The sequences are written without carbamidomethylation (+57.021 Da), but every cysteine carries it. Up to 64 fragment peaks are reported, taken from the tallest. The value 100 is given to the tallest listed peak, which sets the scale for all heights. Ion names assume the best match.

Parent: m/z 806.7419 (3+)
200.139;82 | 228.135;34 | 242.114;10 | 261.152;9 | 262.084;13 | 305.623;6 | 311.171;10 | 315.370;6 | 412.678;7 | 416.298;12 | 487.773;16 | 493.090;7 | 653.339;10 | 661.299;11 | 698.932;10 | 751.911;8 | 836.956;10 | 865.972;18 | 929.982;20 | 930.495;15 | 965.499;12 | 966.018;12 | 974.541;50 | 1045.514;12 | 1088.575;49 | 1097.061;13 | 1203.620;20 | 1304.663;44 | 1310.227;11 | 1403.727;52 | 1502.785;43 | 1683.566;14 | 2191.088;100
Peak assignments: 416.298: y3 | 974.541: y8 | 487.773: y8++ | 1088.575: y9 | 1203.620: y10 | 1304.663: y11 | 1403.727: y12 | 1502.785: y13 | 751.911: y13++ | 836.956: y15++ | 929.982: y17++ | 965.499: y18++ | 1045.514: y19++ | 2191.088: y20 | 228.135: b2 | 311.171: b3-H2O | 200.139: a2 | 262.084: int(TC)
Top hit: NITCAEGGIVVTDNPQFADKLR
Probability: 99%
PTMs: only the fixed ones
Calculated monoisotopic mass: 2417.2009 Da
Precursor mass error: +1.2 ppm
Matched intensity: 79%
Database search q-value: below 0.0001
Observed mass: 2417.204 Da
Stretches of unproven order: N1-I2, E6-G7, G8-I9, P15-D19, K20-R22

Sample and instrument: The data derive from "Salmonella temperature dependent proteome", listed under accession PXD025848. Sample origin: Salmonella enterica subsp. enterica serovar Typhimurium str. 14028S. Late-log cells lysed in 9.3 M urea; DTT reduction, iodoacetamide alkylation, LysC/trypsin digestion; nano-LC on PepMap C18 (50 cm, 180 min gradient) with Q Exactive Plus, data-dependent MS/MS, label-free quantification. Conditions of this sample: strain: 14028s (NCTC 12023); genotype: wild type; material: whole cell lysate; treatment: growth temperature 20 °C; medium: LB medium. Protein digestion was performed with trypsin.